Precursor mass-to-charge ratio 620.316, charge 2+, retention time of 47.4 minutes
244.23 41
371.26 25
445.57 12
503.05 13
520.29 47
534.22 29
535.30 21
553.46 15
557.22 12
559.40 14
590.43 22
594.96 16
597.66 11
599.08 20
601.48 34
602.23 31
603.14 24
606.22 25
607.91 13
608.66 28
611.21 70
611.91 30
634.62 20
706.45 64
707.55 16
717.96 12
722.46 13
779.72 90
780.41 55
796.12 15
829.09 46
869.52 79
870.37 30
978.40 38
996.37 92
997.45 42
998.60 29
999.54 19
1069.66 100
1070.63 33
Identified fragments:
| m/z | ion |
|---|---|
| 244.23 | y(2) |
| 371.26 | b(4) |
| 534.22 | b(5) |
| 559.40 | y(5) |
| 611.21 | precursor-H2O++ |
| 706.45 | y(6) |
| 707.55 | y(6) M+1 |
| 869.52 | y(7) |
| 870.37 | y(7) M+1 |
| 1069.66 | y(9) |
| 1070.63 | y(9) M+1 |
Best match: VAAEYFDTVPK
Chance of being right: 99%
Modifications: none
Molecular formula: C58H86N12O18
Theoretical neutral mass: 1238.6183 Da
Intensity explained: 37%
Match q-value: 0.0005
Source protein: Radical SAM family uncharacterized protein (SAMN02745229_02263, A0A1M5ZGD0)
Neutral mass: 1238.617 Da
Residues whose order the peaks leave open: V1-A2, A3-E4, D7-V9, P10-K11

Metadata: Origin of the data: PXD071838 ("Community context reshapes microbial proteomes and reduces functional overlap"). Seven gut bacterial species were grown in YCFA medium with wheat straw fiber or fructose as single cultures, pairwise cultures and four-member consortia to test how community partners reshape each species' proteome. Cell pellets and culture supernatants were profiled by GeLC-MS/MS or fractionated shotgun proteomics. Proteins were cut into peptides with trypsin. Method used for fragmentation: CID. Low-resolution MS/MS; allow 0.5 m/z on fragment masses.